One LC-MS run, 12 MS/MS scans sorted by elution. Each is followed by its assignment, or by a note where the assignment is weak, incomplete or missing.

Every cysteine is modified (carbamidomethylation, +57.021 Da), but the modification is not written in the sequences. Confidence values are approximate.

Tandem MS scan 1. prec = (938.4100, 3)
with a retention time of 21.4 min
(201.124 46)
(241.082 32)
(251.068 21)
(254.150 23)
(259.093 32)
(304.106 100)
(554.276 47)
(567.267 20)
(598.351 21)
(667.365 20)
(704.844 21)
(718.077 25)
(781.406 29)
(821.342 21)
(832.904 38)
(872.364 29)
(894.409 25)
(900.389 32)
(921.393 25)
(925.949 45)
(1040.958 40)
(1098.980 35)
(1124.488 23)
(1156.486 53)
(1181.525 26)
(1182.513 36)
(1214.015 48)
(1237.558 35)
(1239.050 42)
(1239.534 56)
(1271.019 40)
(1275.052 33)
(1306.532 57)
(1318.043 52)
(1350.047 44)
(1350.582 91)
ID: ISADDDDDDGEKEGLSEEEM(+15.99)AELRK selected as M+1
Reliability: 0.90
Chemical formula: C111H178N30O53S; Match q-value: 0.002; Order taken from the database: G10-E11, K12-L15, S16-K25
Ion assignments: 201.124 [b2], 254.150 [b3-H2O], 567.267 [y9-NH3 2+], 598.351 [y5-H2O], 832.904 [y14 2+], 925.949 [y16 2+], 1040.958 [y18 2+], 1237.558 [y10], 1271.019 [y22 2+], 1306.532 [y23 2+], 1318.043 [y24-CH4SO 2+], 1350.047 [y24 2+]

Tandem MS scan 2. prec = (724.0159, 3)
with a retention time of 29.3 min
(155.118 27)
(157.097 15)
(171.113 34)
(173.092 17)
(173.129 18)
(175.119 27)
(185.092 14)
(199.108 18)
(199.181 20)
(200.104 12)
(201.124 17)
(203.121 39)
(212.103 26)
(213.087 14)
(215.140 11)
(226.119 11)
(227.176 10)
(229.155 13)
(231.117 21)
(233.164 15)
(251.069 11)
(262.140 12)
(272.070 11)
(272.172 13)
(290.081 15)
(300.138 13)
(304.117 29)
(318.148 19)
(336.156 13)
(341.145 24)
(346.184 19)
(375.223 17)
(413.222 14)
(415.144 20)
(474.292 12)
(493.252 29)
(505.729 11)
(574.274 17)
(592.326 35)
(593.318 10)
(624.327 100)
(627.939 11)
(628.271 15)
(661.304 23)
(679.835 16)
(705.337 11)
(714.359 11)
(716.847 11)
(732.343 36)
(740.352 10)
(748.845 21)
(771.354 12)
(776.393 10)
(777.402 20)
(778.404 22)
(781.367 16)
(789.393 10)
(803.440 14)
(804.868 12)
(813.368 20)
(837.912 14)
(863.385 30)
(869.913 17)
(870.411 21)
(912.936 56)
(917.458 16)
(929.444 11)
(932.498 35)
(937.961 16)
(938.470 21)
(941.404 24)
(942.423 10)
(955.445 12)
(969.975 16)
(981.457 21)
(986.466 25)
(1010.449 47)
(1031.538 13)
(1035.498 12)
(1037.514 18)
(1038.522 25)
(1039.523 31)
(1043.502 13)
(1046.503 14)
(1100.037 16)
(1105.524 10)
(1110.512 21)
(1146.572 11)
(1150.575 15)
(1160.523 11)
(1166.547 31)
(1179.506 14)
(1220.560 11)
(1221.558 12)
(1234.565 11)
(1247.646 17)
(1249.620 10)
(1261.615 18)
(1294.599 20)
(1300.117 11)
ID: VMSLIESGNKEGANM(+15.99)VFGGGR selected as M+1
Reliability: 0.99
Chemical formula: C90H149N27O31S2; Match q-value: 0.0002; Order taken from the database: G8-K10, G12-M15
Ion assignments: 175.119 [y1], 203.121 [a2], 231.117 [b2], 300.138 [b3-H2O], 318.148 [b3], 346.184 [y4], 413.222 [b4-H2O], 493.252 [y5], 592.326 [y6], 705.337 [y14 2+], 716.847 [y15-CH4SO 2+], 748.845 [y15 2+], 804.868 [y16-NH3 2+], 813.368 [y16 2+], 837.912 [y17-CH4SO 2+], 869.913 [y17 2+], 870.411 [y17 2+ isotope], 917.458 [y18-H2O 2+], 969.975 [y19 2+], 981.457 [y10], 1035.498 [y20 2+], 1046.503 [y11-CH4SO], 1110.512 [y11], 1221.558 [y12-NH3]

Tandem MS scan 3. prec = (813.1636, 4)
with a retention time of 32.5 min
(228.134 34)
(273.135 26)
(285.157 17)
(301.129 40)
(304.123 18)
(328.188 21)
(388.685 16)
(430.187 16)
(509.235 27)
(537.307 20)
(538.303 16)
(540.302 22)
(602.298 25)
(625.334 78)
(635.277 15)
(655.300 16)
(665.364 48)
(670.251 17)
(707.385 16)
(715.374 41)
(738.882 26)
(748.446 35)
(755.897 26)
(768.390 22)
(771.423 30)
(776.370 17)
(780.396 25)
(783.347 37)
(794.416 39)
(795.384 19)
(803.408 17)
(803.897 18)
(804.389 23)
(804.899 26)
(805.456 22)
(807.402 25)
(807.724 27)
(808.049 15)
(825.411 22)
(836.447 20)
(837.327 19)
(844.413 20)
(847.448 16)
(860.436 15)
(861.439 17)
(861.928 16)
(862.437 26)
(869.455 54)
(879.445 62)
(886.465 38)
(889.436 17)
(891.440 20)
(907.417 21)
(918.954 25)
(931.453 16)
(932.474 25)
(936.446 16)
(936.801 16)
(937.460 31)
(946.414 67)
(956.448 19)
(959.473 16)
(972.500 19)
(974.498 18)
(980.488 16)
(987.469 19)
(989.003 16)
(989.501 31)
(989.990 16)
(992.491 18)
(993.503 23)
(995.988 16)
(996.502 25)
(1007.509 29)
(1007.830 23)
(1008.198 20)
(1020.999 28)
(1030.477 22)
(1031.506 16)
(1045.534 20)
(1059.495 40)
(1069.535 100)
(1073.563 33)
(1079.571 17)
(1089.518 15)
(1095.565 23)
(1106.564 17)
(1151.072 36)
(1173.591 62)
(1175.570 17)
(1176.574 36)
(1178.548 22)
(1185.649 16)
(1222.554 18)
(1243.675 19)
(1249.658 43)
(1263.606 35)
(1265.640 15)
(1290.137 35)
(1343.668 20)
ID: NLGAQGKPGYFEDVTEGAGLGITKEPSVAADR selected as M+2
Reliability: 0.85
Other candidates: NLGAQ(+0.98)GKPGYFEDVTEGAGLGITKEPSVAADR selected as M+1, 0.05
Chemical formula: C141H223N39O49; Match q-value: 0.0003; Order taken from the database: N1-L2, A4-K7, P8-E12, D13-V14, T15-E16, G17-A18, G19-L20, P26-R32
Ion assignments for the leading candidate: 228.134 [b2], 285.157 [b3], 707.385 [y14 2+], 715.374 [y7], 771.423 [y16 2+], 844.413 [y8], 860.436 [y25 3+], 886.465 [y18 2+], 972.500 [y9], 993.503 [y20 2+], 1007.509 [y30 3+], 1031.506 [b21 2+], 1073.563 [y10], 1243.675 [y12], 1290.137 [y25 2+]

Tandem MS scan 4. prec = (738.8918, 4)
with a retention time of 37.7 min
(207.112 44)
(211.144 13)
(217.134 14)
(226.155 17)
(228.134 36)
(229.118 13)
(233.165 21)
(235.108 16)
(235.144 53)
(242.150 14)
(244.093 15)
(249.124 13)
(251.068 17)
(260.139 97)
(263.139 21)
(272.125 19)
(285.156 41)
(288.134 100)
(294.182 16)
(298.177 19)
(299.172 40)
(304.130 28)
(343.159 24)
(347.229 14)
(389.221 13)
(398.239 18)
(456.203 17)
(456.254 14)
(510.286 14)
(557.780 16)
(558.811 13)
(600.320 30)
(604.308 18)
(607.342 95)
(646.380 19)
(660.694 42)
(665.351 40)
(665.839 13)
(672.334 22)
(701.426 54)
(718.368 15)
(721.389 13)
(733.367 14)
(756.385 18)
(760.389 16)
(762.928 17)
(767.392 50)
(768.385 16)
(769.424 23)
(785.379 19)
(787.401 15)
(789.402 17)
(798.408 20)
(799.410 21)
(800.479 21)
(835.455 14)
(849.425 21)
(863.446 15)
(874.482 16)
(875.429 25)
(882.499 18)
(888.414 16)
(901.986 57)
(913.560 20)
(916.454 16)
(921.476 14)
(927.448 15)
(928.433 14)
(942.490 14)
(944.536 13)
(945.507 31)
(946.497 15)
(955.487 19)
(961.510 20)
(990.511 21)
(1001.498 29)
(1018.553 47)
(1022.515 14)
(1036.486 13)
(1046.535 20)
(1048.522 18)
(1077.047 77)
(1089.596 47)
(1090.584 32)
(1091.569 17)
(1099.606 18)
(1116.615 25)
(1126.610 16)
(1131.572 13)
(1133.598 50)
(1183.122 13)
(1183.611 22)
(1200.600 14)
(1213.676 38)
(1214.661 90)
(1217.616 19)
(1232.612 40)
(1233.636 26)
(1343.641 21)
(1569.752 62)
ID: TWINAVLGGEVLKPEPDQKDFHESLK selected as M+2
Reliability: 0.95
Chemical formula: C134H208N34O41; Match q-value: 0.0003; Order taken from the database: T1-W2, I3-A5, G9-E10, P14-E15, P16-D17, Q18-K19, F21-E23, S24-K26
Ion assignments: 228.134 [internal LGG], 244.093 [internal GGE], 260.139 [a2], 285.156 [internal NAV], 288.134 [b2], 299.172 [internal INA], 343.159 [internal GGEV], 347.229 [y3], 398.239 [internal INAV], 557.780 [y9-NH3 2+], 604.308 [y15 3+], 672.334 [y11 2+], 718.368 [y19 3+], 760.389 [y6], 785.379 [y13 2+], 849.425 [y14 2+], 875.429 [y7], 946.497 [y16-H2O 2+], 955.487 [y16 2+], 1048.522 [y18 2+], 1077.047 [y19 2+], 1131.572 [y9], 1133.598 [y20 2+], 1183.122 [y21 2+], 1343.641 [y11], 1569.752 [y13]

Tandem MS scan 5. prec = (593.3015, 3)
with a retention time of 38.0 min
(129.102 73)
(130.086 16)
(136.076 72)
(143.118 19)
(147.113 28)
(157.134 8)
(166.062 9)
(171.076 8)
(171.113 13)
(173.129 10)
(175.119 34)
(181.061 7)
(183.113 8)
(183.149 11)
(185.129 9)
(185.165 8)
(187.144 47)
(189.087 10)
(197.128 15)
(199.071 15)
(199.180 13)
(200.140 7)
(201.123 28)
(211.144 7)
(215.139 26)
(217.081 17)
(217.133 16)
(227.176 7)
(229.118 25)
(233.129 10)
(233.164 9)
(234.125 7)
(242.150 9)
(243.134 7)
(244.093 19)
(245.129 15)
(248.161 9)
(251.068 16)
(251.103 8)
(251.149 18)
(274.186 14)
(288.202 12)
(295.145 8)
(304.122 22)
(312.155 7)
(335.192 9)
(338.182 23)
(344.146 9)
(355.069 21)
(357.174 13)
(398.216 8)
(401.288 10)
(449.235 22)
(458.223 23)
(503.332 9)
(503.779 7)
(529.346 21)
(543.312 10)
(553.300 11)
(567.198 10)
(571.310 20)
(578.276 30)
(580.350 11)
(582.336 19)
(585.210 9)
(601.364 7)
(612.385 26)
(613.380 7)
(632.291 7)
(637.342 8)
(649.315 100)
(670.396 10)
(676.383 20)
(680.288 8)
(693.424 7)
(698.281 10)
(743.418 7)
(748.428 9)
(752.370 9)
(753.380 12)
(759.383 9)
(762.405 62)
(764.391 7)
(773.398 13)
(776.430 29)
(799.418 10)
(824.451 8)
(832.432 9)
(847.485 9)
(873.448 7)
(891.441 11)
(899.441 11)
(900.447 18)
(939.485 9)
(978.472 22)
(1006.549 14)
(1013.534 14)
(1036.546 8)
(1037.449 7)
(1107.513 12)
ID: DIEVAENKEGRFDVR selected as M+1
Reliability: 0.25
Ion assignments: 175.119 [y1], 201.123 [a2], 229.118 [b2], 274.186 [y2], 338.182 [y5-NH3 2+], 503.779 [y8 2+], 752.370 [b13 2+], 899.441 [b8], 900.447 [b8 isotope], 1006.549 [y8]

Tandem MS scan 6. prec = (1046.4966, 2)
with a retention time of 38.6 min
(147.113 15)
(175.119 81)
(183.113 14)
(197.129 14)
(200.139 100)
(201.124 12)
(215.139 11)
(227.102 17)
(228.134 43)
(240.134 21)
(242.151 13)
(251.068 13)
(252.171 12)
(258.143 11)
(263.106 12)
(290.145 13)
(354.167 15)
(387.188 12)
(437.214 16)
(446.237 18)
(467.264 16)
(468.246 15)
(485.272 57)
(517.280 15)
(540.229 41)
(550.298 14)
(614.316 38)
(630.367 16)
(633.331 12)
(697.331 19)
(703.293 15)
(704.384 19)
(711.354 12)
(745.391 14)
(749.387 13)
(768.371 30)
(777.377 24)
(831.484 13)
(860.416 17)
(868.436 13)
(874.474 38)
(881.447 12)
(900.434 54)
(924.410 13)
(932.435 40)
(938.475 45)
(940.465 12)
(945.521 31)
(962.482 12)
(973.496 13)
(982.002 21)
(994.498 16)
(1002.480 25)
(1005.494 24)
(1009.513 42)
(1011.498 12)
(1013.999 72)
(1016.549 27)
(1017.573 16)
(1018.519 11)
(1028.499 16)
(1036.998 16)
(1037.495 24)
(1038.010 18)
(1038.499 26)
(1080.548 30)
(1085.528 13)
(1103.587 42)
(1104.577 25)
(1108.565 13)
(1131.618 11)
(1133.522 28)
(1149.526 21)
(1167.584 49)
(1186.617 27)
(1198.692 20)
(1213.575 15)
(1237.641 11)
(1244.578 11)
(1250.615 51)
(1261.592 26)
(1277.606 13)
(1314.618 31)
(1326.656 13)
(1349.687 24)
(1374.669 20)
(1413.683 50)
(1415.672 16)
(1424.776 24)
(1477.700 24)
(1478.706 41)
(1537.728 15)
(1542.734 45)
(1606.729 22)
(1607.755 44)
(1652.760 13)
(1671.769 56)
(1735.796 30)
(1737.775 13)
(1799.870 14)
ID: NIKEEYM(+15.99)SAAGLSMLFDR selected as M+1
Reliability: 0.99
Chemical formula: C90H143N23O30S2; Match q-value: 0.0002; Order taken from the database: N1-I2, K3-E4, S13-M14
Ion assignments: 175.119 [y1], 200.139 [a2], 228.134 [b2], 240.134 [internal GLS-H2O], 242.151 [internal AGL], 258.143 [internal GLS], 290.145 [y2], 387.188 [internal KEE], 437.214 [y3], 467.264 [b4-H2O], 468.246 [b4-NH3], 485.272 [b4], 550.298 [y4], 614.316 [b5], 749.387 [a6], 768.371 [y6], 777.377 [b6], 860.416 [b7-CH4SO], 881.447 [y7], 900.434 [y16-CH4SO 2+], 924.410 [b7], 932.435 [y16 2+], 938.475 [y8], 1009.513 [y9], 1013.999 [precursor-CH4SO 2+], 1036.998 [precursor-H2O 2+], 1037.495 [precursor-NH3 2+], 1080.548 [y10], 1167.584 [y11], 1250.615 [y12-CH4SO], 1314.618 [y12], 1413.683 [y13-CH4SO], 1477.700 [b14-CH4SO], 1478.706 [b14-CH4SO isotope], 1542.734 [y14-CH4SO], 1606.729 [y14], 1671.769 [y15-CH4SO], 1799.870 [y16-CH4SO]

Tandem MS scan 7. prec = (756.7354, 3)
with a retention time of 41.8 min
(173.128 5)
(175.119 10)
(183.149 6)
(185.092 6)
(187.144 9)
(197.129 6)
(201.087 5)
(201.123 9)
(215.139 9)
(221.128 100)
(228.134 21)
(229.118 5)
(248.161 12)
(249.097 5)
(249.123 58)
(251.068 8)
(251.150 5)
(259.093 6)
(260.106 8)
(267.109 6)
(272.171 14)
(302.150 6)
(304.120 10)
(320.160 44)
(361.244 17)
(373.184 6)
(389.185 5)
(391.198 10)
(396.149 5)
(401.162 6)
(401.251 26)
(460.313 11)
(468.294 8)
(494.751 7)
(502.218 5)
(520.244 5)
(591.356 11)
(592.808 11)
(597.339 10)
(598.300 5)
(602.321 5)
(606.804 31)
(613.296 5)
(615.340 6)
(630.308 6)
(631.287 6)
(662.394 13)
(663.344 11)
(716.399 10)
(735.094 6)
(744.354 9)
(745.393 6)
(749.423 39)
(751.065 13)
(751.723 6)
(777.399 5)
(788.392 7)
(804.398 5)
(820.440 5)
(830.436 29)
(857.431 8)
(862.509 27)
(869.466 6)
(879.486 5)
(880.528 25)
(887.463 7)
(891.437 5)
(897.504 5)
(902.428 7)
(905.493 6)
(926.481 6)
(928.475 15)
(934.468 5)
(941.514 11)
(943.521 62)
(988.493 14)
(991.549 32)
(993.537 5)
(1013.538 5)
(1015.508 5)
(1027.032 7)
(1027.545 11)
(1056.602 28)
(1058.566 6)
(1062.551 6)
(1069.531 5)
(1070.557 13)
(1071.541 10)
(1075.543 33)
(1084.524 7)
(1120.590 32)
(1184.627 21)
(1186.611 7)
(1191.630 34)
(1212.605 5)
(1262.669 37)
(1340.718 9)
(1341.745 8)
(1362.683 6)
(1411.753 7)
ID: KSDEAVNLAFHILNTVDIP(+15.99)R
Reliability: 0.45
Ion assignments: 175.119 [y1], 401.251 [y3], 597.339 [y10 2+], 598.300 [b11-NH3 2+], 606.804 [b11 2+], 615.340 [y5], 630.308 [b6], 663.344 [b12 2+], 716.399 [y6], 744.354 [b7], 751.065 [precursor-NH3 3+], 830.436 [y7], 857.431 [b8], 926.481 [y8-NH3], 928.475 [b9], 934.468 [b17 2+], 943.521 [y8], 1027.032 [y18 2+], 1056.602 [y9], 1070.557 [y19 2+], 1075.543 [b10], 1212.605 [b11], 1340.718 [y11], 1411.753 [y12]

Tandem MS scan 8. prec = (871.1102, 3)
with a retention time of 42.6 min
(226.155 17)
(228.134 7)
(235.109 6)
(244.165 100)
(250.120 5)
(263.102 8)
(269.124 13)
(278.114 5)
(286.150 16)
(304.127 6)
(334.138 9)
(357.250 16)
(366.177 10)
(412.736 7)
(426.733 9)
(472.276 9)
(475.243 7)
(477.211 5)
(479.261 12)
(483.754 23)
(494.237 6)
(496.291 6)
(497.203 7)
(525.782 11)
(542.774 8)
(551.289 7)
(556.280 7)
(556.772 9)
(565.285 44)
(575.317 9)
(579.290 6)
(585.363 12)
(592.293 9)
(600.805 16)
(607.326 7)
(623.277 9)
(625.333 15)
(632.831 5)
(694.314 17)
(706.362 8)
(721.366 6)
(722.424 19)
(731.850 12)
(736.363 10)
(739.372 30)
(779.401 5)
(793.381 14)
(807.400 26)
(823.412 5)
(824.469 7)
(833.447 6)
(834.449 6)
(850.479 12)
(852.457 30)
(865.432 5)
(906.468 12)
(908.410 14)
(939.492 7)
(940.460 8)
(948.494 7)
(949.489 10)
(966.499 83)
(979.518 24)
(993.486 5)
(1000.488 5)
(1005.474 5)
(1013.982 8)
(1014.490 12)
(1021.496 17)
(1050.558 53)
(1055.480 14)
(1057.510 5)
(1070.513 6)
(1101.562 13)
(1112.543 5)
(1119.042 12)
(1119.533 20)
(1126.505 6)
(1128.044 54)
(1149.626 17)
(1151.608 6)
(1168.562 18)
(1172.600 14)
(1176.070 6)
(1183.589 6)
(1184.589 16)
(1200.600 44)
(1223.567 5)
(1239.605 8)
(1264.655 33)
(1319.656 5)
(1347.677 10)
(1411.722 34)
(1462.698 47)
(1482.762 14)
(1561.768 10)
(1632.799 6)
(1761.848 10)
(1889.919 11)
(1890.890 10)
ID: not identified

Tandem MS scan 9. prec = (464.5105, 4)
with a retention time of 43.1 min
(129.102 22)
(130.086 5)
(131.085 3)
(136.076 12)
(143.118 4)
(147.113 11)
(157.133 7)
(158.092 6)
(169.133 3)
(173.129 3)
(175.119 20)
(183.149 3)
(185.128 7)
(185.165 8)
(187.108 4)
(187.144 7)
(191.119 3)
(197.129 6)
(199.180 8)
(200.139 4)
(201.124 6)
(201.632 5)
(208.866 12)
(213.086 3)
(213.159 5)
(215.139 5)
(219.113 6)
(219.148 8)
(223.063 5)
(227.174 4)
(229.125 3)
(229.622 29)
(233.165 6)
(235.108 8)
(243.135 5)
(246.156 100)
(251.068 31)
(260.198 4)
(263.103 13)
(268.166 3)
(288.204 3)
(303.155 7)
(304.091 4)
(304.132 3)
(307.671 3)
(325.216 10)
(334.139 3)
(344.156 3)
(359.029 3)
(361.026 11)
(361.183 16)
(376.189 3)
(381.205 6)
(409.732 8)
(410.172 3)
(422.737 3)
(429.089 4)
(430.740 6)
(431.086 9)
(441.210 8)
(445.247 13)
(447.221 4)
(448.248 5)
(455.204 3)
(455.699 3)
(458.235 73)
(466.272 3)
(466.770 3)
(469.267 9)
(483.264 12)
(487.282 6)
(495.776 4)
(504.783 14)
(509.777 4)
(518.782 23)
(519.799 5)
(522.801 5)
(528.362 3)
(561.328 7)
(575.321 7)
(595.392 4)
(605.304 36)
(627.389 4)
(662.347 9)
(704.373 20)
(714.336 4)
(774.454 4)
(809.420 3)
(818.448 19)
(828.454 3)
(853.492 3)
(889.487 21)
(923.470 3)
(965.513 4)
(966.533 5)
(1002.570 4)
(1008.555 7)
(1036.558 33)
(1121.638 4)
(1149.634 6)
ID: RKGTIFDFAIVFPDAR selected as M+2
Reliability: 0.99
Chemical formula: C87H133N23O22; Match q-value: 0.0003; Order taken from the database: R1-D7
Ion assignments: 157.133 [internal AI-CO], 158.092 [y1-NH3], 175.119 [y1], 185.128 [internal AI], 185.165 [internal IV-CO], 187.144 [internal TI-CO], 191.119 [internal FA-CO], 197.129 [internal TI-H2O], 213.086 [internal PD], 213.159 [internal IV], 215.139 [internal TI], 219.113 [internal FA], 229.622 [y4 2+], 235.108 [internal FD-CO], 246.156 [y2], 263.103 [internal FD], 303.155 [y5 2+], 334.139 [internal DFA], 344.156 [y3-NH3], 361.183 [y3], 376.189 [internal IFD], 409.732 [b7 2+], 410.172 [internal FDF], 441.210 [y4-NH3], 447.221 [internal DFAI], 458.235 [y4], 483.264 [b8 2+], 509.777 [b9-H2O 2+], 518.782 [b9 2+], 575.321 [b10 2+], 605.304 [y5], 704.373 [y6], 818.448 [b7], 965.513 [b8], 1008.555 [a9], 1036.558 [b9], 1149.634 [b10]

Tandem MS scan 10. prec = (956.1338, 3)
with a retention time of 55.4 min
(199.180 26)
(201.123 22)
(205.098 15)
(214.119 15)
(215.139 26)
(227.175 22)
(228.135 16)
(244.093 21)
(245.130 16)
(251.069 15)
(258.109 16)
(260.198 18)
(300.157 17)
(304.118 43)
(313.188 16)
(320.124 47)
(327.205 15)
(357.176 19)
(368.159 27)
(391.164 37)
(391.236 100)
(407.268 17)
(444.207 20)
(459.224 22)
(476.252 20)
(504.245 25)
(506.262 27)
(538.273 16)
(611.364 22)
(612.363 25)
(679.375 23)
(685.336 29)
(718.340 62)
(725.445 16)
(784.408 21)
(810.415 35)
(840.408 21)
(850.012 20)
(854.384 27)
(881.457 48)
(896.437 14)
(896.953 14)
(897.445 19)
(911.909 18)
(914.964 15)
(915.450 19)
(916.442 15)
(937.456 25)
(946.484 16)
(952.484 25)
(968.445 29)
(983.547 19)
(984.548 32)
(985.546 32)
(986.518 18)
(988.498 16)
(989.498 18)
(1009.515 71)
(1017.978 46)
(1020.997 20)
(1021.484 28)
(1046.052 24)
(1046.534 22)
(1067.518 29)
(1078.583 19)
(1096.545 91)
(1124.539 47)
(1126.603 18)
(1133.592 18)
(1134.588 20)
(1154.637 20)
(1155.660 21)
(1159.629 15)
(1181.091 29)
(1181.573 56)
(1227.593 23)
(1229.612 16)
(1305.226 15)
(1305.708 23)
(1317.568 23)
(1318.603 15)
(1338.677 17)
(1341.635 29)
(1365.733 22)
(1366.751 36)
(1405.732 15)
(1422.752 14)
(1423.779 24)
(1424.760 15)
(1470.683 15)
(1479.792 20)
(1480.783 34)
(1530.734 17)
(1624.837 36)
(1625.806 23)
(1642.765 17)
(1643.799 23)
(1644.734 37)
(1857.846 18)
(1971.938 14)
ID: GFDALLNVVLDNTTECLRDPDDPFK selected as M+2
Reliability: 0.98
Chemical formula: C125H194N32O43S; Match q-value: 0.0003; Order taken from the database: G1-F2, N12-D19, P20-D21, P23-K25
Ion assignments: 205.098 [b2], 300.157 [internal DAL], 313.188 [internal NVV], 320.124 [b3], 327.205 [internal LNV], 391.164 [b4], 391.236 [y3], 444.207 [internal LDNT], 476.252 [a5], 504.245 [b5], 506.262 [y4], 718.340 [y6], 854.384 [y14 2+], 911.909 [y15 2+], 968.445 [y16 2+], 1017.978 [y17 2+], 1067.518 [y18 2+], 1124.539 [y19 2+], 1181.091 [y20 2+]

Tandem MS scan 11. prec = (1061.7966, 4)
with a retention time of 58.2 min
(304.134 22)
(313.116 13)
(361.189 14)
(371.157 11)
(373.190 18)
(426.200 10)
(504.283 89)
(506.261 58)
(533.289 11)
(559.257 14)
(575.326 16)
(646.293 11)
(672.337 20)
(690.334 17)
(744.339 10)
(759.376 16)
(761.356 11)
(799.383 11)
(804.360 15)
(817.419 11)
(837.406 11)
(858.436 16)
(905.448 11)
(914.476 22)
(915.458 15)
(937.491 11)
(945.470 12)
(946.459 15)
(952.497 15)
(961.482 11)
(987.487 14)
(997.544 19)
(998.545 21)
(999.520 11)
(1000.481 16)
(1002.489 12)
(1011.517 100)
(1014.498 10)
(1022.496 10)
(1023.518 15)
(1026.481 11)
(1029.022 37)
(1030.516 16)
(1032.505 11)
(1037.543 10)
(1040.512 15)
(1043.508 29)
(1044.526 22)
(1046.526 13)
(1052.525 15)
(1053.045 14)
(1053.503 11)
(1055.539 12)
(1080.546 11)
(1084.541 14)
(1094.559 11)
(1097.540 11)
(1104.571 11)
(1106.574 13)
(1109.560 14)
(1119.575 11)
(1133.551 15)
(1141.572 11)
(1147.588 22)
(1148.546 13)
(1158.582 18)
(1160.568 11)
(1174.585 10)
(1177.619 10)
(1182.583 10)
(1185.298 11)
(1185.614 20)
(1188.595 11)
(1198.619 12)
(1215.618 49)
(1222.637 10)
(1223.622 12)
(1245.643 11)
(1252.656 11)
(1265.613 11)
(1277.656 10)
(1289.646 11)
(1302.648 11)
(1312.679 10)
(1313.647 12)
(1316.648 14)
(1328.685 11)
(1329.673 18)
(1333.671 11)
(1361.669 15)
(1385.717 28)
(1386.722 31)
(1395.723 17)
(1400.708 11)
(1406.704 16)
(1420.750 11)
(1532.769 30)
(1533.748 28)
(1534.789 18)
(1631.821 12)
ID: FVNESILCLQEGILRNPVDGDIGAVFGLGFPPFHGGPFR selected as M+2
Reliability: 0.80
Other candidates: FVNESILCLQEGILRN(+0.98)PVDGDIGAVFGLGFPPFHGGPFR selected as M+1, 0.05
Ion assignments for the leading candidate: 361.189 [b3], 426.200 [internal NPVD], 506.261 [y9 2+], 533.289 [y5], 559.257 [b5-H2O], 672.337 [b6-H2O], 690.334 [b6], 817.419 [y7], 914.476 [y8], 1011.517 [y9], 1014.498 [y20-NH3 2+], 1080.546 [y21 2+], 1119.575 [b20-NH3 2+], 1141.572 [y10-NH3], 1158.582 [y10], 1185.614 [b21 2+], 1215.618 [y11], 1222.637 [y34 3+], 1313.647 [y25 2+], 1328.685 [y12], 1333.671 [b11], 1385.717 [y13], 1386.722 [y13 isotope], 1532.769 [y14], 1631.821 [y15]

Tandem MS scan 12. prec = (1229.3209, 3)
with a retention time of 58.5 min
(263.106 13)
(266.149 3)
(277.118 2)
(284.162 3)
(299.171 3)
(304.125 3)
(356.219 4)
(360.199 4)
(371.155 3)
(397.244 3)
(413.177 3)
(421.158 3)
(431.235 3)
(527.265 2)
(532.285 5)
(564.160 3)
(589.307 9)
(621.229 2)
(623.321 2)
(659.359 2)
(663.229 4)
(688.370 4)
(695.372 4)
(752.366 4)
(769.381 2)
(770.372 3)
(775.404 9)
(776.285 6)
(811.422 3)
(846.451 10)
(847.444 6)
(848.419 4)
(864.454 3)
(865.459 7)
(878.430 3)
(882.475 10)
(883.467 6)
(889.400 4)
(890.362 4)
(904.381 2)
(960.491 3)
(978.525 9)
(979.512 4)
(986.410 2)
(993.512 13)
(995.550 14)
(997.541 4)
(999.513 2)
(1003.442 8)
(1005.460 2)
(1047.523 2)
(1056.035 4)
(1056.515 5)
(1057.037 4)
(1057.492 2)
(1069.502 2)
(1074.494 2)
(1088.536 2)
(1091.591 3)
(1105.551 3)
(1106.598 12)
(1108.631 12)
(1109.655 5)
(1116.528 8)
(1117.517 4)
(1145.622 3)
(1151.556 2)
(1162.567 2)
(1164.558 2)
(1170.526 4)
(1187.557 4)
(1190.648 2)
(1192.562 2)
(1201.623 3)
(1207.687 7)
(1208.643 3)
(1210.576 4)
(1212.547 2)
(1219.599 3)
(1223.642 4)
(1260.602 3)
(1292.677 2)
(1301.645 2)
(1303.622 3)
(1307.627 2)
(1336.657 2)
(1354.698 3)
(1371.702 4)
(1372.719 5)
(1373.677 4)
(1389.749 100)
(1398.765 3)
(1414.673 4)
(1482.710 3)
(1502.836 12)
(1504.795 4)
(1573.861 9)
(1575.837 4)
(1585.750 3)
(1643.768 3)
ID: ILELGGNNAIIVM(+15.99)DDADLNLAIPSVLFASVGTAGQR selected as M+2
Reliability: 0.98
Chemical formula: C161H267N43O53S; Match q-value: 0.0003; Order taken from the database: I1-E3, L4-N8, M13-L20, S24-V25, G34-R36
Ion assignments: 266.149 [internal PSV-H2O], 284.162 [internal PSV], 299.171 [internal NAI], 356.219 [b3], 360.199 [y3], 397.244 [internal IPSV], 431.235 [y4], 532.285 [y5], 589.307 [y6], 688.370 [y7], 695.372 [y14 2+], 775.404 [y8], 811.422 [b8], 846.451 [y9], 864.454 [b9-H2O], 865.459 [b9-NH3], 882.475 [b9], 978.525 [b10-NH3], 993.512 [y10], 995.550 [b10], 1091.591 [b11-NH3], 1106.598 [y11], 1108.631 [b11], 1207.687 [b12], 1292.677 [y13], 1336.657 [y26-NH3 2+], 1372.719 [y14-NH3], 1389.749 [y14], 1502.836 [y15], 1573.861 [y16]

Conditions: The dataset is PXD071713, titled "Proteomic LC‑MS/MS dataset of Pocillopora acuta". Biological source: Pocillopora acuta. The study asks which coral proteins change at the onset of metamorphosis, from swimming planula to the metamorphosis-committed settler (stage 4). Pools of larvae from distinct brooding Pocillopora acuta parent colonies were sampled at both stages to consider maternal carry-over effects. Enzyme used for proteolysis: trypsin. Acquired on Q Exactive HF with HCD.